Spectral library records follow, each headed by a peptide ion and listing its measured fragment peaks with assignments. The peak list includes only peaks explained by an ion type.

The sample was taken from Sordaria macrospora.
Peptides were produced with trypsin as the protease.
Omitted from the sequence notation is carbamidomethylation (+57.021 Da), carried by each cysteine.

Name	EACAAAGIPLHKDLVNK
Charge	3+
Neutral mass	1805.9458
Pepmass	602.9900
peak_mz,I(rel),label
129.102,208,y(1)-H2O
130.087,38,y(1)-NH3
133.043,243,C(cam) immonium
147.113,55,y(1)
173.092,106,a(2)
183.077,81,b(2)-H2O
200.103,101,int(AAG)
201.091,43,b(2)
261.156,142,y(2)
271.140,77,int(AAAG)
303.113,89,int(ACA)
343.107,379,b(3)-H2O
361.117,65,b(3)
414.143,190,b(4)-H2O
473.310,45,y(4)
485.181,61,b(5)-H2O
588.339,54,y(5)
652.892,54,y(12)²⁺
688.400,57,y(13)²⁺
704.411,46,int(PLHKDL)
716.429,64,y(6)
836.472,46,y(7)-NH3
853.497,123,y(7)
966.580,37,y(8)
1045.620,48,y(9)-H2O
1063.622,999,y(9)
Confidence: 99%